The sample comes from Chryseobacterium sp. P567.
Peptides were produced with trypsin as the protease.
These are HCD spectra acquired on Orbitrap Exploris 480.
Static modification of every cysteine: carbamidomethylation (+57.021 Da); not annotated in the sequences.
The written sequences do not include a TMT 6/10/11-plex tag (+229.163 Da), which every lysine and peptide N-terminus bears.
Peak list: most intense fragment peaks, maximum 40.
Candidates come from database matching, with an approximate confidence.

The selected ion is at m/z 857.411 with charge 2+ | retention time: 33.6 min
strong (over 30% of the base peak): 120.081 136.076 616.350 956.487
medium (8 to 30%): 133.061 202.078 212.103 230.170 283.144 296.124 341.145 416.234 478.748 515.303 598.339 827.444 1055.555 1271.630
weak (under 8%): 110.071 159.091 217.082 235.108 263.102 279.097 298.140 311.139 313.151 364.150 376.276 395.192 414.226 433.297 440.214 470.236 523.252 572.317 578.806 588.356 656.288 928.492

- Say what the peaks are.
  - 120.081: immonium F
- 133.061: y1
- 136.076: immonium Y
- 212.103: internal-PN
- 217.082: internal-TD
- 230.170: whole tag
- 235.108: internal-DF-CO
- 263.102: internal-DF
- 279.097: y2-NH3
- 283.144: internal-FY-CO
- 296.124: y2
- 311.139: internal-FY
- 313.151: internal-TPN
- 341.145: internal-PNE
- 364.150: internal-TDF
- 416.234: b2
- 440.214: internal-PNEV
- 515.303: b3
- 588.356: a4
- 598.339: b4-H2O
- 616.350: b4
- 656.288: internal-PNEVTD
- 827.444: b6
- 928.492: a7
- 956.487: b7
- 1055.555: b8
- 1271.630: b10

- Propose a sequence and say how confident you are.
  ADVTPNEVTDFYN [almost certain, 99%]

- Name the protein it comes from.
  Peptidylprolyl isomerase (EG352_21230, A0A4U8VR02, Chryseobacterium indologenes), residues 155 to 167 (shared; other genes: 5).

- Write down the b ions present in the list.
  b2, b3, b4, b6, b7, b8 and b10.

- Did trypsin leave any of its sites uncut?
  No, none.